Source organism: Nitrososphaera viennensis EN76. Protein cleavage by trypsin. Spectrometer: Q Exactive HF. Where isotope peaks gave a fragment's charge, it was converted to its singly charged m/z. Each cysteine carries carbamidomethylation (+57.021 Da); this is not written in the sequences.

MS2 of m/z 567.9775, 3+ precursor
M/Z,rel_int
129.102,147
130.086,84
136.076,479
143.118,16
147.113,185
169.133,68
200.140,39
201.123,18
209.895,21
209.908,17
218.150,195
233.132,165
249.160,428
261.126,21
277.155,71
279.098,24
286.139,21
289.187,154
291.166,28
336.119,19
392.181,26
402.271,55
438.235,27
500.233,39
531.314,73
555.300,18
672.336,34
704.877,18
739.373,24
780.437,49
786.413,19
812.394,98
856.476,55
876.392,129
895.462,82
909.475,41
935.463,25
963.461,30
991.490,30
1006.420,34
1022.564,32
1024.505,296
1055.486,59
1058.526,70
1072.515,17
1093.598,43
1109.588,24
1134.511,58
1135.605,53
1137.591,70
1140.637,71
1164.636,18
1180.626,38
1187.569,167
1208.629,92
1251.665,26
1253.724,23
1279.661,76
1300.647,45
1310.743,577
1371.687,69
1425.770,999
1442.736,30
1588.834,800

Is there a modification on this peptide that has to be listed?
Negative.

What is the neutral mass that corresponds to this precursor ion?
M = (m/z − 1.00728) × 3 = 1700.911 Da.

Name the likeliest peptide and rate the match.
- IYDGIQRPLDEIAAK (prob. 99%)

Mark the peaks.
y1-H2O at 129.102, y1-NH3 at 130.086, Imm-Y at 136.076, y1 at 147.113, y2-H2O at 200.140, y2-NH3 at 201.123, y2 at 218.150, a2 at 249.160, b2 at 277.155, int. YD at 279.098, int. DGI at 286.139, y3 at 289.187, int. YDG at 336.119, b3 at 392.181, y4 at 402.271, y5 at 531.314, b6-H2O at 672.336, y13-NH3^2+ at 704.877, y14-NH3^2+ at 786.413, y8 at 856.476, y10 at 1140.637, y11 at 1253.724, b11 at 1300.647, y12 at 1310.743, y13 at 1425.770, y14 at 1588.834

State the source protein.
A-type ATP synthase subunit A (atpA, A0A060HN08), residues 84 to 98.

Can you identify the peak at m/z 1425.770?
m/z 1425.770 is due to y13, that is, the last 13 residues (DGIQRPLDEIAAK), charge 1+.

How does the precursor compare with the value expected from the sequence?
We calculate m/z 567.9772, so the error is +0.5 ppm.